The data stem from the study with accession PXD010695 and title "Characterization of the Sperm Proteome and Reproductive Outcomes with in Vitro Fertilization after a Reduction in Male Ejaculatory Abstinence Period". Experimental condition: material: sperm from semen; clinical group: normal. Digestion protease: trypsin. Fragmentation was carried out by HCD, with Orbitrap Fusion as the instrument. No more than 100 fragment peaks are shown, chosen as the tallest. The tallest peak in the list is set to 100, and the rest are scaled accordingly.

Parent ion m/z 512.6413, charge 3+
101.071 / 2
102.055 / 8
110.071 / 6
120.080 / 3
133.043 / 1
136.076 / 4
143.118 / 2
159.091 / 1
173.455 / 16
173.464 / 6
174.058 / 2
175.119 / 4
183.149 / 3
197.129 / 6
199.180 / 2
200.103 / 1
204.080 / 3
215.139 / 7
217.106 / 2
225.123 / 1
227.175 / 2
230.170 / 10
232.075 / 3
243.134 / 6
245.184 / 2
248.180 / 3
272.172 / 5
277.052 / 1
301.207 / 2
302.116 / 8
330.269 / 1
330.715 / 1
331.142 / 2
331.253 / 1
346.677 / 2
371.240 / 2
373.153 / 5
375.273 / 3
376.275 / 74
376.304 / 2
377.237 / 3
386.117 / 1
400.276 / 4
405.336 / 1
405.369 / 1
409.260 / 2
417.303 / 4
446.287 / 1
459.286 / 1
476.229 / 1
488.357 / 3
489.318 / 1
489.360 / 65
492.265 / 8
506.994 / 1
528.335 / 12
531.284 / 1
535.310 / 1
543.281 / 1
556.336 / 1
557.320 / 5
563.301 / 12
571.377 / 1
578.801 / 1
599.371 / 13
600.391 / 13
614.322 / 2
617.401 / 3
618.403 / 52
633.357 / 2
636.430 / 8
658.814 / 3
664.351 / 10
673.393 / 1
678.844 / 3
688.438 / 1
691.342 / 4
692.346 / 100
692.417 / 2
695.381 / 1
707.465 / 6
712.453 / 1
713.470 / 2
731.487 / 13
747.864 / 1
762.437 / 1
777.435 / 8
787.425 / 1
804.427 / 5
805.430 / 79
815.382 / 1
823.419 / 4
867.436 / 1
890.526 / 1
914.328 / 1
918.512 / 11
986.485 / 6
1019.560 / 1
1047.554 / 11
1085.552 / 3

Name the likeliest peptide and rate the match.
[TMT6plex]-FDAELLEIK[TMT6plex]
Probability: 99%

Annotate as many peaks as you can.
y1+: 376.275
y2+: 489.360
y2++: 245.184
y3+: 618.403
y4+: 731.487
b1+: 377.237
b2+: 492.265
b3+: 563.301
b4+: 692.346
b5+: 805.430
b6+: 918.512
b7+: 1047.554
y3-H2O+: 600.391
y4-H2O+: 713.470
b5-H2O+: 787.425
a3+: 535.310
a4+: 664.351
a5+: 777.435
a7+: 1019.560
int. LL-CO: 199.180
int. EL-CO: 215.139
int. EL-H2O: 225.123
int. LL: 227.175
int. EL: 243.134
Imm-E: 102.055
Imm-F: 120.080
cleaved tag: 230.170

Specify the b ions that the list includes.
b1, b2, b3, b4, b5, b6 and b7.